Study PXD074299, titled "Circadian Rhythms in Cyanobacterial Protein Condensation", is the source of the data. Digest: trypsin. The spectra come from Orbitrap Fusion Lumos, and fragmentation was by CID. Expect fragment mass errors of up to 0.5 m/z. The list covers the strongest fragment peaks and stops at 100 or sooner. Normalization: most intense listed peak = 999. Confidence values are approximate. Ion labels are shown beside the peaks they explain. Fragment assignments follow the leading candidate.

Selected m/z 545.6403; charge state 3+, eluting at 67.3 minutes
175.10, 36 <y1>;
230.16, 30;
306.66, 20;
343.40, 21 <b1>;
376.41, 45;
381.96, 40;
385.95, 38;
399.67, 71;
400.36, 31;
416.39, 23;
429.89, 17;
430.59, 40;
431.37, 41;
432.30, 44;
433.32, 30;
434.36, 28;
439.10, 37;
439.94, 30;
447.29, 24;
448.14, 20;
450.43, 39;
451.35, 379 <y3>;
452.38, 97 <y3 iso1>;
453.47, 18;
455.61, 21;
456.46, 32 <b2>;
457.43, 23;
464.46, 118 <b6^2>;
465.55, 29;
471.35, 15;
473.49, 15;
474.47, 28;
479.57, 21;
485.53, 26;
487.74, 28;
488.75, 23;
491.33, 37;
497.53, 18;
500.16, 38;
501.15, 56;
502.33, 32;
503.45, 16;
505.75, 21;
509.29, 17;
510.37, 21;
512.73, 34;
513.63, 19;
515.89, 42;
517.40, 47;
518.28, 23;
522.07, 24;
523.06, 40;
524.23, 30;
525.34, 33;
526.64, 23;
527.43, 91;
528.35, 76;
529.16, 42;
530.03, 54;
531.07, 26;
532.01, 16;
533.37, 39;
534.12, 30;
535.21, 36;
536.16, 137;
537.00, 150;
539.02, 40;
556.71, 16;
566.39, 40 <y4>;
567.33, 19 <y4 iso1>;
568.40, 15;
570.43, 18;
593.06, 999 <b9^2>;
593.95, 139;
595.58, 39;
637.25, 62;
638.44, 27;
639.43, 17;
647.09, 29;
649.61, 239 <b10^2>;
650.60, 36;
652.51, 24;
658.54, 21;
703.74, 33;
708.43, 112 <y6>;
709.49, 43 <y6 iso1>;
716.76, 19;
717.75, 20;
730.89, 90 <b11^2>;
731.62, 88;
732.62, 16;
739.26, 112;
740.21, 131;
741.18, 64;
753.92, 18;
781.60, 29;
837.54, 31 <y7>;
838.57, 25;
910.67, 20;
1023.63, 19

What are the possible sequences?
#1 [+229.1629]-LLRGEEAADLYR: high, 99%